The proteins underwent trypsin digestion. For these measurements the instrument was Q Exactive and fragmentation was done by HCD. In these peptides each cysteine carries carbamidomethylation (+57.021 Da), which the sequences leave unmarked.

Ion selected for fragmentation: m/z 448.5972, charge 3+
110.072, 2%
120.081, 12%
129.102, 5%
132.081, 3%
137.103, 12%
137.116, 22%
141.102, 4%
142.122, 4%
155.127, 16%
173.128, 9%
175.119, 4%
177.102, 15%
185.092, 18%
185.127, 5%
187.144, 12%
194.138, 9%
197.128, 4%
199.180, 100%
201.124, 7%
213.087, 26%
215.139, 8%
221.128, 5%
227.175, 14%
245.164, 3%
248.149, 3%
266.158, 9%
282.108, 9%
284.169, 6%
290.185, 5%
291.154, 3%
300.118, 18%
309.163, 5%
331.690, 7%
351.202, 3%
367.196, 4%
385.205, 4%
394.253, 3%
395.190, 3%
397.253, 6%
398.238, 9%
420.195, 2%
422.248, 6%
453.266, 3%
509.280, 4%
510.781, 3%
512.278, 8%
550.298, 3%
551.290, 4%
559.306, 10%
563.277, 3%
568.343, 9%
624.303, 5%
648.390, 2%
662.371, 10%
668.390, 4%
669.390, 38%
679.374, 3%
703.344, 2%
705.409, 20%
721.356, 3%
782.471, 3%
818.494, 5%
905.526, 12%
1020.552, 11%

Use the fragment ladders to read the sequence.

From precursor m/z 448.5972 and charge 3+, the neutral mass comes to 1342.770 Da.

Here is the y series, read from the C-terminus and starting from water plus a proton (19.018):
y1 155.127: +136.109 = K(+8.01)
y2 284.169: +129.042 = E
y3 397.253: +113.084 = L/I
y4 512.278: +115.025 = D
y5 648.390: +136.112 = K(+8.01)
y6 705.409: +57.019 = G
y7 818.494: +113.085 = L/I
y8 905.526: +87.032 = S
y9 1020.552: +115.026 = D
The whole peptide (MH+) lies 323.23 above the last y ion, matching a stretch of undetermined residues

Partial sequence: <323.23>DSLGK[Label:13C(6)15N(2)]DLEK[Label:13C(6)15N(2)]. Read L as L or I.

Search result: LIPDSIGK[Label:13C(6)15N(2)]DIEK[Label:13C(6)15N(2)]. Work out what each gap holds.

323.23: LIP, 323.221 by calculation
The peptide's calculated mass is 1342.768 Da.

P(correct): 0.99
Identified fragments: 155.127 is y_1+ +K[Label:13C(6)15N(2)]; 284.169 is y_2+ +E; 397.253 is y_3+ +I; 512.278 is y_4+ +D; 648.390 is y_5+ +K[Label:13C(6)15N(2)]; 705.409 is y_6+ +G; 818.494 is y_7+ +I; 905.526 is y_8+ +S; 453.266 is y_8++; 1020.552 is y_9+ +D; 510.781 is y_9++; 559.306 is y_10++ +P; 227.175 is b_2+ +LI; 137.116 is y_1-H2O+; 266.158 is y_2-H2O+; 550.298 is y_10-H2O++; 199.180 is a_2+; 282.108 is int. PDS-H2O; 300.118 is int. PDS; 309.163 is int. GK[Label:13C(6)15N(2)]D; 394.253 is int. SIGK[Label:13C(6)15N(2)]; 422.248 is int. IGK[Label:13C(6)15N(2)]D